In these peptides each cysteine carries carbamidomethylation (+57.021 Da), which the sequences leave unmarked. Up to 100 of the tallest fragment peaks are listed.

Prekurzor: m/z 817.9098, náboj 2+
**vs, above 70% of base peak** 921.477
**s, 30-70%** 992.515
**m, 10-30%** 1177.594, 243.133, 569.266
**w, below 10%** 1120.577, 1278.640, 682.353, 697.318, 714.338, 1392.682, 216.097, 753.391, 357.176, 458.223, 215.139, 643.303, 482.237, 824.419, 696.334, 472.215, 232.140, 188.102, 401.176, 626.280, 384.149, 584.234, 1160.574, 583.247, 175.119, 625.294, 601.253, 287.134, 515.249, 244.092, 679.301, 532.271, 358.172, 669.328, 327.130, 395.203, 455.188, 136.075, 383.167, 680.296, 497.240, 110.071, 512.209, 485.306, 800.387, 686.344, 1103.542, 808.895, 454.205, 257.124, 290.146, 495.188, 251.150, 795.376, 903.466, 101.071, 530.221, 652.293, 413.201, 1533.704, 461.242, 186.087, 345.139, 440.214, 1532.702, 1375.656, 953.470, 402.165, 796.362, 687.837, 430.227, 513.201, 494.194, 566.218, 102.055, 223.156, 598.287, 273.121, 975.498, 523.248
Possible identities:
1) IENTGQAPAALSSYGR	0.99
Modifications: none | Calculated monoisotopic mass: 1633.8060 Da | Matched intensity: 85% | Bonds covered: 14 of 15 | Neutral mass: 1633.805 Da
Peak assignments:
921.477,y9
992.515,y10
1177.594,y12
243.133,b2
569.266,y5
1120.577,y11
1278.640,y13
682.353,y6
697.318,b7-NH3
714.338,b7
1392.682,y14
216.097,int NT
753.391,y7
357.176,b3
458.223,b4
215.139,a2
643.303,b6
482.237,y4
824.419,y8
696.334,b7-H2O
232.140,y2
188.102,int NT-CO
401.176,int NTGQ
626.280,b6-NH3
1160.574,y12-NH3
175.119,y1
625.294,b6-H2O
287.134,int TGQ
515.249,b5
244.092,int EN
358.172,int TGQA
327.130,int ENT-H2O
395.203,y3
136.075,Y immonium
497.240,b5-H2O
686.344,a7
1103.542,y11-NH3
257.124,int GQA
903.466,y9-H2O
101.071,Q immonium
461.242,y9 2+
186.087,int GQ
345.139,int ENT
440.214,b4-H2O
1375.656,y14-NH3
953.470,b10
687.837,y14-H2O 2+
430.227,a4
102.055,E immonium
273.121,int NTG

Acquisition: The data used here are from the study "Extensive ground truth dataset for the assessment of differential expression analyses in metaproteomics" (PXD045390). The proteins were cleaved with trypsin. Acquired on Orbitrap Exploris 480 with HCD.